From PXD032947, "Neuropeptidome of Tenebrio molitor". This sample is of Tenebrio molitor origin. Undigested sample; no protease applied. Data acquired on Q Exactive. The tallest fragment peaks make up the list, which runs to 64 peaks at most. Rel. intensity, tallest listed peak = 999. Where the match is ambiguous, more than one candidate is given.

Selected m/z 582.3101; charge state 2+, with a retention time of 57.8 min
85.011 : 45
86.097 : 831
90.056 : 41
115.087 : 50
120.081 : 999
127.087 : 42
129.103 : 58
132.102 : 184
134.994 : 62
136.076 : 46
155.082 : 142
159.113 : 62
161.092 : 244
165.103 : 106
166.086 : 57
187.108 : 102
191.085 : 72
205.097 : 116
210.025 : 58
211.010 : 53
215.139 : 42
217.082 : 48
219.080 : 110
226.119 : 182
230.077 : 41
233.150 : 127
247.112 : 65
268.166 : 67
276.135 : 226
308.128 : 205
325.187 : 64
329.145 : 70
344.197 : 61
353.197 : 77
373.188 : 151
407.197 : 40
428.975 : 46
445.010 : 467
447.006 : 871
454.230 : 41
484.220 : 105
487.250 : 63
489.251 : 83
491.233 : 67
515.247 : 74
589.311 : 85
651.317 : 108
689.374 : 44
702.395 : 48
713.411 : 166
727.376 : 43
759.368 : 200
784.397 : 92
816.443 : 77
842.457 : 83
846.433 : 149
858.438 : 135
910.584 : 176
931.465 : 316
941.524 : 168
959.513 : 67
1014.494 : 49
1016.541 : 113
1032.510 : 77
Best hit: FGIDRINDTL
Match probability: 0.99
Molecular formula: C51H82N14O17; Calculated mass: 1162.5982 Da; Precursor mass error: +6.4 ppm; Explained intensity: 37%; Cleavages seen: 8 of 9; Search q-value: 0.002; Protein match: Arginase (GEV33_009950, A0A8J6HE41); Species: Tenebrio molitor
Fragment annotation:
86.097: Imm-L/I
120.081: Imm-F
132.102: y1
205.097: b2
215.139: y2-H2O
233.150: y2
589.311: b5
702.395: b6
816.443: b7
846.433: y7
931.465: b8
959.513: y8
1014.494: b9-H2O
1016.541: y9
1032.510: b9